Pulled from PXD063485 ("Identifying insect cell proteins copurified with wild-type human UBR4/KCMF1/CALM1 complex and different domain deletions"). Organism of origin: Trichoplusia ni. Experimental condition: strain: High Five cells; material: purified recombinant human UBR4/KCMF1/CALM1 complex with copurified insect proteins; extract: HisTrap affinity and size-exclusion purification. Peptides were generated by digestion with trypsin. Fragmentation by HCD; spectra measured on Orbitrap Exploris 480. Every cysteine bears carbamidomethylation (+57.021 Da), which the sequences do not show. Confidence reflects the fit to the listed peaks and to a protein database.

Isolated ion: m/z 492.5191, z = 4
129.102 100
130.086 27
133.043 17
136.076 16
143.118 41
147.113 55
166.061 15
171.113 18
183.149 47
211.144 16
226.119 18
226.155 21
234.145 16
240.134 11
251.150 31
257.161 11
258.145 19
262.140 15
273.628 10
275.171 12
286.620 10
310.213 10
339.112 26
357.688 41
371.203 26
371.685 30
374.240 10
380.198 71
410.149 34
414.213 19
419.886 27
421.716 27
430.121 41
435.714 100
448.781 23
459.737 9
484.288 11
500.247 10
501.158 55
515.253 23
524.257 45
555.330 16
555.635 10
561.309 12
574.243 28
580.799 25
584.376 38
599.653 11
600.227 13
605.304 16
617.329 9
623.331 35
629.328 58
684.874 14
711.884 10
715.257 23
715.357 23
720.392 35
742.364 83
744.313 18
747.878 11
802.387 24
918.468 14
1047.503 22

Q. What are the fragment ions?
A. y1-H2O (129.102), y1-NH3 (130.086), a2 (143.118), y1 (147.113), b2 (171.113), y2-H2O (257.161), a3 (258.145), y2 (275.171), int(PIV) (310.213), y3 (374.240), y8++ (448.781), y15+++ (561.309), y5 (584.376), y16+++ (599.653), y17+++ (623.331), y12++ (684.874), y13-NH3++ (711.884), y13++ (720.392)

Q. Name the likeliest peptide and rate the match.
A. VADNKAEDIDSPKPIVQK
Match confidence: 90%